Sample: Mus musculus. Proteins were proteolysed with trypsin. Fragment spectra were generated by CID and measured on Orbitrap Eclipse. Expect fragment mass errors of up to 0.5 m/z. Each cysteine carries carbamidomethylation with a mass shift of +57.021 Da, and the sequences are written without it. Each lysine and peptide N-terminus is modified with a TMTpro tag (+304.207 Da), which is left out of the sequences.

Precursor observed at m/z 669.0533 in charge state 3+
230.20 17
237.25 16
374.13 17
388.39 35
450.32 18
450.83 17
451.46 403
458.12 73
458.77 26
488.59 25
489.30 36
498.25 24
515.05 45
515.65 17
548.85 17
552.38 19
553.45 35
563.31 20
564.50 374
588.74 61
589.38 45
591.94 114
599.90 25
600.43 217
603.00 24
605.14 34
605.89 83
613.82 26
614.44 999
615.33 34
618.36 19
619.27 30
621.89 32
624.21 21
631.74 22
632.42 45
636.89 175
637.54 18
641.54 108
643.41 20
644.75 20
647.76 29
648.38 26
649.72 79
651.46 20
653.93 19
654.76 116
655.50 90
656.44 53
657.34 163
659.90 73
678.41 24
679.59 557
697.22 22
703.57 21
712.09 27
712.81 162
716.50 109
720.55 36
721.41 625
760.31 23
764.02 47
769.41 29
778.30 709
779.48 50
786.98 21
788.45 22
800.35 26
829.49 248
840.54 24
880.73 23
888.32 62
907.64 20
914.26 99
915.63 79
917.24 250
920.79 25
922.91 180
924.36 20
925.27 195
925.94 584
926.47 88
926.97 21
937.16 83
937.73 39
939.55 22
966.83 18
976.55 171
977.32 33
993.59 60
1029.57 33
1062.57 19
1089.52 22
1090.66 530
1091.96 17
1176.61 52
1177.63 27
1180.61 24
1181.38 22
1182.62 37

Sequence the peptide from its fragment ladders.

The precursor at m/z 669.0533, charge 3+, has a neutral mass of 2004.138 Da.

Take water plus a proton (19.018) as the start and read the y series from the C-terminus:
y1 451.46: +432.44 = K(+304.21)
y2 564.50: +113.04 = L/I
y3 679.59: +115.09 = D
y5 915.63: +236.04 = possibly H + V (order not shown)
y6 1029.57: +113.94 = N
y7 1176.61: +147.04 = F
Step from the last y ion to MH+: 828.54 = an unread stretch

With a proton (1.007) as the starting point, the b ladder from the N-terminus reads:
b2 553.45: +552.44 = possibly F + T, or M(+15.99) + T, after taking off the terminal +304.21 (order not shown)
b3 716.50: +163.05 = Y
b4 829.49: +112.99 = L/I
b5 976.55: +147.06 = F
b6 1090.66: +114.11 = N

Combined: [552.44 Da]YLFN[236.04 Da]DLK. These steps give only the mass of each gap. Leu and Ile weigh the same, so both are written L.

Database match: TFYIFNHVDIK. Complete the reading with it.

- [TMTpro]-TF: calculated 552.323, observed 552.44
- HV: calculated 236.127, observed 236.04
Total: 2004.133 Da calculated, 2004.138 Da from the precursor.

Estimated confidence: very strong, 99%
Peak assignments: 614.44 b7++; 778.30 b10++ or y4; 721.41 b9++; 679.59 y3; 1090.66 b6; 451.46 y1; 564.50 y2; 829.49 b4; 976.55 b5; 712.81 b9-H2O++ or b9-NH3++; 716.50 b3; 915.63 y5; 1176.61 y7; 553.45 b2; 1029.57 y6; 1177.63 y7 iso1